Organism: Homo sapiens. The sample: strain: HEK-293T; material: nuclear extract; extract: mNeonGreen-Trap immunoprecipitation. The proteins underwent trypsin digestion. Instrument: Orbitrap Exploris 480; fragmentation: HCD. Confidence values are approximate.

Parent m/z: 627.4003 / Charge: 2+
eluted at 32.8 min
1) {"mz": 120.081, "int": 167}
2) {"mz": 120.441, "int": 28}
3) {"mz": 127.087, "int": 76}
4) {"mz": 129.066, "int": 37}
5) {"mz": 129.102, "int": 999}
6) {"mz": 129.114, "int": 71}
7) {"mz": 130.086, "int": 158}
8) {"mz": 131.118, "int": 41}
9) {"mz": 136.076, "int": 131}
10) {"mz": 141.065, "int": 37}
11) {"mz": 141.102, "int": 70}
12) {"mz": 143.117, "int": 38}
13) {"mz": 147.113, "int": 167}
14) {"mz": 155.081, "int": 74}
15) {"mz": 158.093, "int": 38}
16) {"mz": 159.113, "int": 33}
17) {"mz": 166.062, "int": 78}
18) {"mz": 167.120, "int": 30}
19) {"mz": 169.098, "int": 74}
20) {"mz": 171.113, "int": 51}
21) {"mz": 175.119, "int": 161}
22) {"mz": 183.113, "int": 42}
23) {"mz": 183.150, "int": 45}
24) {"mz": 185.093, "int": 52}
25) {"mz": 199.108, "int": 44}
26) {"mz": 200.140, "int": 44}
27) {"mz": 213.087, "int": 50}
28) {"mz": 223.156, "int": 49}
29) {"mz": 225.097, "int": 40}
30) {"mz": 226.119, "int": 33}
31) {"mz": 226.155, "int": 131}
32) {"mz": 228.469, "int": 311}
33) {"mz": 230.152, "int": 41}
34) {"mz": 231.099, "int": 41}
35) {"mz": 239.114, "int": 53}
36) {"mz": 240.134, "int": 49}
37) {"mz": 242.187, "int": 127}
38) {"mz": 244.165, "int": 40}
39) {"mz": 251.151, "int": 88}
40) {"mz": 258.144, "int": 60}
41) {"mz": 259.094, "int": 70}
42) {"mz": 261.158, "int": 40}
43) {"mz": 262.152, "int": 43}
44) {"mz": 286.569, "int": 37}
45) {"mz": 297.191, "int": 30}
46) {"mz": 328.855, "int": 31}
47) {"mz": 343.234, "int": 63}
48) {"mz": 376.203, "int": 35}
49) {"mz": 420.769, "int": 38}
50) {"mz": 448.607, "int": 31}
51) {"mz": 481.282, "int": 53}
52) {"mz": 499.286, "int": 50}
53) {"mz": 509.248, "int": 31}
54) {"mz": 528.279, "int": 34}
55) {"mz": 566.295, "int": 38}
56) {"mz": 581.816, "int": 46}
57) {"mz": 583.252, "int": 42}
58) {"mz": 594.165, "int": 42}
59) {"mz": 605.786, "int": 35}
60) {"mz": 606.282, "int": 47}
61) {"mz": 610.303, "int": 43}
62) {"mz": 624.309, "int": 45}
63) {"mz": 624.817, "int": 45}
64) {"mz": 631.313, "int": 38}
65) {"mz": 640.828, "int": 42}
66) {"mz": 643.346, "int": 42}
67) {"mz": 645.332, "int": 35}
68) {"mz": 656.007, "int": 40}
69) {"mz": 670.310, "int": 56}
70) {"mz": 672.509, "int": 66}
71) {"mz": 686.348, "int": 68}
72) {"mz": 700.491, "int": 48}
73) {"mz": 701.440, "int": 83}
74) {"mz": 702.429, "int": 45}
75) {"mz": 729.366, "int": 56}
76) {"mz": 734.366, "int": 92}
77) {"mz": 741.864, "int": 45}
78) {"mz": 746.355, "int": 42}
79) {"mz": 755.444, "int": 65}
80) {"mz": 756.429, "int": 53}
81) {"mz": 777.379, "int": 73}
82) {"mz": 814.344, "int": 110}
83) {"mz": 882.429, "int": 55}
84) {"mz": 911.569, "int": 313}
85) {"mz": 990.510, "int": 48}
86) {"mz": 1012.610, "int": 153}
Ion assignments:
y1 147.113
y8 911.569
y9 1012.610
b2 242.187
b3 343.234
y1-H2O 129.102
y1-NH3 130.086
Imm-R 129.114
Assignment: IKTPIPTSLRK
Assignment confidence: probable, 90%
Modifications: none
Formula: C57H104N16O15
Calculated mass: 1252.7867 Da
Bond coverage: 3 of 10
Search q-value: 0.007